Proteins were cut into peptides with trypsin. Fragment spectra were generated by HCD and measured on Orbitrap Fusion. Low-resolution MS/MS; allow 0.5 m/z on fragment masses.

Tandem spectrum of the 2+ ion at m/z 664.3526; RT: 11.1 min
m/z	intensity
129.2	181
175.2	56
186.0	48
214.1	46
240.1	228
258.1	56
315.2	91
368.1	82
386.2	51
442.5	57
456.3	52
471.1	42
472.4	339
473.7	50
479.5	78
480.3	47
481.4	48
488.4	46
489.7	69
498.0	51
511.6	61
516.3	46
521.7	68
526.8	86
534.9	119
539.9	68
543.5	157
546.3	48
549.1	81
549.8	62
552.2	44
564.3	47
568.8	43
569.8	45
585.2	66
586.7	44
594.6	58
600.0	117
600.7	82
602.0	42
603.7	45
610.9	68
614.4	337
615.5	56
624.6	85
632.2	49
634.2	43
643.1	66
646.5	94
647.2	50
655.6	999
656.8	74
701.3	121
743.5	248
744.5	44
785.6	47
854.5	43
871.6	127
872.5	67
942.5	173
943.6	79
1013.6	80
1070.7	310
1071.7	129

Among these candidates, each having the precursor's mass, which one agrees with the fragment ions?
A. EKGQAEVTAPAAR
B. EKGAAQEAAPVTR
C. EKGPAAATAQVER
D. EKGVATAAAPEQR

Which one? B, EKGAAQEAAPVTR. Tally of matched b and y ions: 8 for A, 16 for B, 7 for C and 7 for D.

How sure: 99%
Matched peaks: y1 175.2, b2-H2O 240.1, b3 315.2, b4 386.2, y4 472.4, b11²⁺ or y11-H2O²⁺ 526.8, y5 543.5, y12²⁺ 600.0, y6 614.4, y6 M+1 615.5, prec-H2O²⁺ 655.6, y7 743.5, y7 M+1 744.5, b8 785.6, y8-NH3 854.5, y8 871.6, y8 M+1 872.5, y9 942.5, y9 M+1 943.6, y10 1013.6, y11 1070.7, y11 M+1 1071.7